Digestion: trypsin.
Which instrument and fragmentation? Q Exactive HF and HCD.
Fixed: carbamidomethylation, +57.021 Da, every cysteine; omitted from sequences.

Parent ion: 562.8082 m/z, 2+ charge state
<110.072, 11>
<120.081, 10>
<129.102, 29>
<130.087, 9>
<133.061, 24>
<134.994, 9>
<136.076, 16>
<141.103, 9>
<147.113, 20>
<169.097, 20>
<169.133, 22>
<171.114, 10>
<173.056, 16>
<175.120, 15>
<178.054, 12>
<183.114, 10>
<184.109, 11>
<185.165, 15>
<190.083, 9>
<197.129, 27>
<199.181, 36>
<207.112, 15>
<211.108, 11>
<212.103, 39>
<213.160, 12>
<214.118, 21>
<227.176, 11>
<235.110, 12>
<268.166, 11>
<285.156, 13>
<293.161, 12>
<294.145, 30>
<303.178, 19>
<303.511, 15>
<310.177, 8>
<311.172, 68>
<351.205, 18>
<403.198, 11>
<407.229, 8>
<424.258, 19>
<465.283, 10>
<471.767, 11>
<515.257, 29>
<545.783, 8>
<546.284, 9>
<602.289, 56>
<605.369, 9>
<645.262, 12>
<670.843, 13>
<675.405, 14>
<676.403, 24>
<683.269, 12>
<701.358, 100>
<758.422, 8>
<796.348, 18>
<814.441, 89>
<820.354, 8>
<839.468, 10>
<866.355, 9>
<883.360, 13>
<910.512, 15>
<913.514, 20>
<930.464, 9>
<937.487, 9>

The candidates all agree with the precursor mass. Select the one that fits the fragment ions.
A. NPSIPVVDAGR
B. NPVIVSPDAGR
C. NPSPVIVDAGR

Option B: NPVIVSPDAGR. Per candidate, the matched b and y ions number 4 for A, 10 for B and 4 for C.

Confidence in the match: 99%
Annotation: internal PV-CO at 169.133, y1 at 175.120, a2 at 184.109, internal VI-CO at 185.165, internal PV at 197.129, b2 at 212.103, internal VI at 213.160, b3-H2O at 293.161, b3-NH3 at 294.145, y3 at 303.178, b3 at 311.172, b4-NH3 at 407.229, b4 at 424.258, y5 at 515.257, y6 at 602.289, y7 at 701.358, y8 at 814.441, y9 at 913.514